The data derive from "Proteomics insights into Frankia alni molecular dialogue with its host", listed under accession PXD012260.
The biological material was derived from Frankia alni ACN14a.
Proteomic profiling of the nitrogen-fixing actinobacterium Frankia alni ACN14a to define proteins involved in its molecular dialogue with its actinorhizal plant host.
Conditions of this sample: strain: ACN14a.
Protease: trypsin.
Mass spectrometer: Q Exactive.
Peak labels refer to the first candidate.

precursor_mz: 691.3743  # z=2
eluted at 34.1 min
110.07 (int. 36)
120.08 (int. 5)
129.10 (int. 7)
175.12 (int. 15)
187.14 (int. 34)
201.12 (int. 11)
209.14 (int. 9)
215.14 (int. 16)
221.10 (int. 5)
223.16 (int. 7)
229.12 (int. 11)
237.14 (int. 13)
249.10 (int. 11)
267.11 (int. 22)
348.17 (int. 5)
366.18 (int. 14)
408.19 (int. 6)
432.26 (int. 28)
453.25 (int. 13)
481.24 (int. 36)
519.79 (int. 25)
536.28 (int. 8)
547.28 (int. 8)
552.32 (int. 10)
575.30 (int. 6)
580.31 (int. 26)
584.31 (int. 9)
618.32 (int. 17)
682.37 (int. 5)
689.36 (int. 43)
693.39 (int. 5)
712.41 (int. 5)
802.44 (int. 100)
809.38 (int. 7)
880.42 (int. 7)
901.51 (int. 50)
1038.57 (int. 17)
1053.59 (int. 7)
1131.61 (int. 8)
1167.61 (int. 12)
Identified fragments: {"110.07": "H immonium", "175.12": "y1", "187.14": "a2", "209.14": "internal HV-CO", "215.14": "b2", "237.14": "internal HV", "249.10": "internal EH-H2O", "267.11": "internal EH", "348.17": "internal EHV-H2O", "366.18": "internal EHV", "432.26": "y4", "453.25": "a4", "481.24": "b4", "519.79": "y10++", "547.28": "y5", "552.32": "a5", "575.30": "y11-H2O++", "580.31": "b5", "584.31": "y11++", "618.32": "y6", "682.37": "parent-H2O++", "689.36": "y7", "693.39": "b6", "802.44": "y8", "901.51": "y9", "1038.57": "y10", "1167.61": "y11"}
Match: TIEHVLAADVSAR
Assignment confidence: firm
Molecular formula: C59H100N18O20
Share of listed intensity explained: 86%
Cleavages seen: 9 of 12
Protein: Small RNA 2'-O-methyltransferase (FRAAL0279, Q0RTY9)
Location: 319-331
Species: Frankia alni
Precursor neutral mass: 1380.734 Da